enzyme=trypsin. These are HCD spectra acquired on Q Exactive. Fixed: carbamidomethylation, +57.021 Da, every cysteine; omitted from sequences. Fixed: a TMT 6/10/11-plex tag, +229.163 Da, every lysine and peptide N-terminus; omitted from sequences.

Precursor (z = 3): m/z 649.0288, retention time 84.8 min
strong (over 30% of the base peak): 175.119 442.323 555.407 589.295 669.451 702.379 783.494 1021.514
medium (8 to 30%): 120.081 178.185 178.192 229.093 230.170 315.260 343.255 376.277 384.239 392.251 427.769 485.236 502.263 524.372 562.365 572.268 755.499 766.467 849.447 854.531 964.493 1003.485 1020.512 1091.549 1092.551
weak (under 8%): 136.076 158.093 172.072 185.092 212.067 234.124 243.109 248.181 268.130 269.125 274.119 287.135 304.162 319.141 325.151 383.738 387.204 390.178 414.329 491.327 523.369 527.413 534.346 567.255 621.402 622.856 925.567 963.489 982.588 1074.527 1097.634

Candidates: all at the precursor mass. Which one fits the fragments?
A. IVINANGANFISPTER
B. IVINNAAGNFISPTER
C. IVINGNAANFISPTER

B
Matched b and y ions per candidate: 14 for A, 17 for B and 12 for C.

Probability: 0.99
Peak annotations:
120.081 → imm(F)
158.093 → y1-NH3
172.072 → internal-GN
175.119 → y1
185.092 → internal-SP
229.093 → internal-NN
230.170 → whole tag
243.109 → internal-AGN
287.135 → y2-NH3
304.162 → y2
315.260 → a1
319.141 → internal-GNF
343.255 → b1
387.204 → y3-H2O
390.178 → internal-AGNF
414.329 → a2
442.323 → b2
485.236 → y4-NH3
502.263 → y4
527.413 → a3
555.407 → b3
572.268 → y5-NH3
589.295 → y5
669.451 → b4
702.379 → y6
755.499 → a5
766.467 → b5-NH3
783.494 → b5
849.447 → y7
854.531 → b6
925.567 → b7
963.489 → y8
982.588 → b8
1003.485 → y9-NH3
1020.512 → y9
1021.514 → y9 M+1
1074.527 → y10-NH3
1091.549 → y10
1092.551 → y10 M+1